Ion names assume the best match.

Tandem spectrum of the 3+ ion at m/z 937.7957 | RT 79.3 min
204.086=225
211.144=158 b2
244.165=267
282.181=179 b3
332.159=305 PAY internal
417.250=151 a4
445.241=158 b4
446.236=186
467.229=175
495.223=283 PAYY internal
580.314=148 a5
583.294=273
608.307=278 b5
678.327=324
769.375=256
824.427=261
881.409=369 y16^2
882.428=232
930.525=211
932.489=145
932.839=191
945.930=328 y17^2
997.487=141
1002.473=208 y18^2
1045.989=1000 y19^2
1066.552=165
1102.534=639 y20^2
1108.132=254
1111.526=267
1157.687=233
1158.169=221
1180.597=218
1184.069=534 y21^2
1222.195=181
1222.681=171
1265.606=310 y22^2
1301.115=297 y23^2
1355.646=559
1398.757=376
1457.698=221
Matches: {"IPAYYISIEGANIEASDDDRWVSAR": "probable, 90%"}
Modifications: none
Chemical formula: C124H187N33O42
Calculated monoisotopic mass: 2810.3511 Da
Mass error: +5.0 ppm
Matched intensity: 48%
Bonds covered: 8 of 24
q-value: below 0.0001
Observed mass: 2810.365 Da

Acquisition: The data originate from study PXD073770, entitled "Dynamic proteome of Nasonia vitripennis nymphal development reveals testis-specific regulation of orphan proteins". Sample organism: Nasonia vitripennis. Enzyme used for proteolysis: trypsin. Analysis was carried out on Q Exactive HF.